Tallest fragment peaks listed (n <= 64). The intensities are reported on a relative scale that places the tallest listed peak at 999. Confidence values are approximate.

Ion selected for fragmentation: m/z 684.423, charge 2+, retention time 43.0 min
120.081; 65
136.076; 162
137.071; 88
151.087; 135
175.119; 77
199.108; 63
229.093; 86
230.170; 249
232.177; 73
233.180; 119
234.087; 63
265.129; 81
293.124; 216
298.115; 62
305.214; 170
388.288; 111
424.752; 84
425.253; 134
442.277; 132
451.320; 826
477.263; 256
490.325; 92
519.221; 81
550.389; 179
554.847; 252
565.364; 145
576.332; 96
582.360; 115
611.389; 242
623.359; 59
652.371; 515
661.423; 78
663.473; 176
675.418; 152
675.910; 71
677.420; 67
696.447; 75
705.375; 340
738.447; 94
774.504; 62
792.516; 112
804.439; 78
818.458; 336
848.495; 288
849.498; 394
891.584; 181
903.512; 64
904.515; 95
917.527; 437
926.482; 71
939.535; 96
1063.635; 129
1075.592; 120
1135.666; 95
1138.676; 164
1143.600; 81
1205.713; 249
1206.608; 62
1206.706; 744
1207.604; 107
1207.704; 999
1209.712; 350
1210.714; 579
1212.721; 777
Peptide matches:
1) [+304.2071]-GDVEIVK[+304.2071]	95%
Mods: a TMTpro tag on the N-terminus and a TMTpro tag on K7
Molecular formula: C49[13C]14H108N10[15N]4O18
Monoisotopic mass: 1366.8317 Da
Share of listed intensity explained: 27%
Source protein: Ankyrin repeat and sterile alpha motif domain-containing protein 1B (Anks1b, Q8BIZ1)
Residues the ladder does not order: G1-D2
Assignments: 305.21 is tag ion, 451.32 is y1, 477.26 is b2, 550.39 is y2, 576.33 is b3, 663.47 is y3, 675.42 is precursor-H2O²⁺, 675.91 is precursor-NH3²⁺, 705.38 is b4, 774.50 is y4-H2O, 792.52 is y4, 818.46 is b5, 891.58 is y5, 917.53 is b6

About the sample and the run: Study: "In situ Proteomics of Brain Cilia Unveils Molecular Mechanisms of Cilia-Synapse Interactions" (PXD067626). Sample organism: Mus musculus. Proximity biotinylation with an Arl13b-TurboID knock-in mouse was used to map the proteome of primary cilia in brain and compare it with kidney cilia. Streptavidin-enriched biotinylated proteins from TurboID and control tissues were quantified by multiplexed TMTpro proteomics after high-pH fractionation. Conditions of this sample: extract: streptavidin-enriched biotinylated proteins; fraction: fraction 4. The sample was digested using trypsin. The spectra were recorded with HCD fragmentation.